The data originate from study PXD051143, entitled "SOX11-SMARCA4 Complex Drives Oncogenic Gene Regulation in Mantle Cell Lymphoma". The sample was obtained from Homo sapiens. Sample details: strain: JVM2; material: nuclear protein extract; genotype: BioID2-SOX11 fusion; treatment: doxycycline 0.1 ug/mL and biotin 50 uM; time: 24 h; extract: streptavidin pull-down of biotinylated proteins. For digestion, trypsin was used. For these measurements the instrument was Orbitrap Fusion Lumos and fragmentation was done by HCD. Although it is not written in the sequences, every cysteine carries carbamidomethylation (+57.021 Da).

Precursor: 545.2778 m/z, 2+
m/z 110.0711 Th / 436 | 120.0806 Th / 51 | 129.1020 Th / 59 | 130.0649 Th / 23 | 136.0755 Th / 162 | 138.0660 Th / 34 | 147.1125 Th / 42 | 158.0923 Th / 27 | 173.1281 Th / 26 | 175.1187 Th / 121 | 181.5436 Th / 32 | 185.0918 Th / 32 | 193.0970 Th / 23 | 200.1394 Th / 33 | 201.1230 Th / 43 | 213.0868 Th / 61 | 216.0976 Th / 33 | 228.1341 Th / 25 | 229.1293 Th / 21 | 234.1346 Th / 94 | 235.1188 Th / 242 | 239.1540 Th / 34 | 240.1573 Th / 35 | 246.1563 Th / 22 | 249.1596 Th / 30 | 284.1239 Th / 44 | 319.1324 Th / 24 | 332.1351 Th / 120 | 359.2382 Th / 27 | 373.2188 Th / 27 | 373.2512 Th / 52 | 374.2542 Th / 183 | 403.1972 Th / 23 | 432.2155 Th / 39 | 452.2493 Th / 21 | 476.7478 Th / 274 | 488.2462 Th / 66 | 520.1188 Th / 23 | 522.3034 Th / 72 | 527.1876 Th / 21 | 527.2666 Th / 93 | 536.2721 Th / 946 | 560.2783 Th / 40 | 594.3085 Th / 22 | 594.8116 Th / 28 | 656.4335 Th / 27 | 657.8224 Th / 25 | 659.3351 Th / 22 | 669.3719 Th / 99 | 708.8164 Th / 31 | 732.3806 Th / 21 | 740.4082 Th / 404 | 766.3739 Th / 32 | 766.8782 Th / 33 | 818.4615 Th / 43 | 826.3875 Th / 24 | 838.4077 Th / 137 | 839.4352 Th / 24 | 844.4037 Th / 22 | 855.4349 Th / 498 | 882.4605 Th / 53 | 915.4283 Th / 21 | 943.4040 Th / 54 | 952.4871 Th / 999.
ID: HPDAFYLAR (99%)
Calculated monoisotopic mass: 1088.5403 Da
Share of listed intensity explained: 75%
Bonds covered: 8 of 8
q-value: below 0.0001
Residues the ladder does not order: none
Interpreted peaks:
- 110.0711: Imm-H
- 120.0806: Imm-F
- 136.0755: Imm-Y
- 158.0923: y(1)-NH3
- 175.1187: y(1)
- 185.0918: PD-CO internal
- 213.0868: PD internal
- 229.1293: y(2)-NH3
- 235.1188: b(2)
- 246.1563: y(2)
- 284.1239: PDA internal
- 332.1351: b(3)-H2O
- 359.2382: y(3)
- 476.7478: y(8)++
- 522.3034: y(4)
- 536.2721: p-H2O++
- 669.3719: y(5)
- 740.4082: y(6)
- 826.3875: b(7)-H2O
- 838.4077: y(7)-NH3
- 844.4037: b(7)
- 855.4349: y(7)
- 915.4283: b(8)
- 952.4871: y(8)